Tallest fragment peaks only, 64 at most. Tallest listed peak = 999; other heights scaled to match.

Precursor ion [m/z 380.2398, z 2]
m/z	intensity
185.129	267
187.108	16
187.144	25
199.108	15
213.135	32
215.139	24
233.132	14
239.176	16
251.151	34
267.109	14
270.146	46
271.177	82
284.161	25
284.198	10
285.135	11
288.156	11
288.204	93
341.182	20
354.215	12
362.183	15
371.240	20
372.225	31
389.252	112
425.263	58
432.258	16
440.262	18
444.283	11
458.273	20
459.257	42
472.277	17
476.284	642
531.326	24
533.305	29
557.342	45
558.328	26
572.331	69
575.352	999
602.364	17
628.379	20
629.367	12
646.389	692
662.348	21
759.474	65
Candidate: LAVSTIR
Conf.: 0.85
Not ruled out: LAVSTLR (confidence 0.10)
Leucine and isoleucine cannot be told apart here.
Molecular formula: C33H62N10O10; Intensity explained: 88%; Bond coverage: 5 of 6; Order taken from the database: I6-R7
Explained peaks, assuming the first:
- 185.129: b2
- 187.108: int(VS)
- 187.144: int(TI-CO)
- 215.139: int(TI)
- 270.146: int(VST-H2O)
- 271.177: y2-NH3
- 284.198: b3
- 288.156: int(VST)
- 288.204: y2
- 371.240: y3-H2O
- 372.225: y3-NH3
- 389.252: y3
- 444.283: a5
- 458.273: y4-H2O
- 459.257: y4-NH3
- 472.277: b5
- 476.284: y4
- 557.342: y5-H2O
- 558.328: y5-NH3
- 575.352: y5
- 628.379: y6-H2O
- 629.367: y6-NH3
- 646.389: y6
- 759.474: precursor

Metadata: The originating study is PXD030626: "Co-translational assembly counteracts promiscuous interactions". The sample material stems from Saccharomyces cerevisiae. Recorded for this sample: material: affinity pull-down eluate. Protease: trypsin. Acquisition instrument: Orbitrap Fusion Lumos. The software merged each recognised isotope cluster into one peak at charge 1.